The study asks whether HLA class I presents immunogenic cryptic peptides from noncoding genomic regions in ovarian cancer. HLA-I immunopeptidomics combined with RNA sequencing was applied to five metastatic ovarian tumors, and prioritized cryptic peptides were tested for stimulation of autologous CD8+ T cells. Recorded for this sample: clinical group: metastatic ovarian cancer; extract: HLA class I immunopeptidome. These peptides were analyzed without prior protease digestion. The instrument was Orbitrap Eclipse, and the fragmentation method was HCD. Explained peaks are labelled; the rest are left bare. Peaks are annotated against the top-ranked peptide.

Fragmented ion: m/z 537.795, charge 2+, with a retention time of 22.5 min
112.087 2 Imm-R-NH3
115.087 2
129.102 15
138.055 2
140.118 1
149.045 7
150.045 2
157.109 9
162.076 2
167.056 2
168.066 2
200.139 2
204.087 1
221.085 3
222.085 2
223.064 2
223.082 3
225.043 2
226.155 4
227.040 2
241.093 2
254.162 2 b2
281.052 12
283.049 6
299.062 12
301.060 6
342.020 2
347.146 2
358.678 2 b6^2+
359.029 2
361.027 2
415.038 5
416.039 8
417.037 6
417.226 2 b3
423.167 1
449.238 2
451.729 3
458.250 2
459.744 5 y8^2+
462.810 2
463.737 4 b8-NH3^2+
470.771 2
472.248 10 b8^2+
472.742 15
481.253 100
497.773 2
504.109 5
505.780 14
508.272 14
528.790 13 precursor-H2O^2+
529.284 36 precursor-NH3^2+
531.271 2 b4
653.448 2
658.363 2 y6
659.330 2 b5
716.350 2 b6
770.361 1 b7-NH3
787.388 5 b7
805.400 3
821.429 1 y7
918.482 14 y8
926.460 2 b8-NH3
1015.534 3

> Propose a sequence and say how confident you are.
RPYNQGARL - near certain, 99%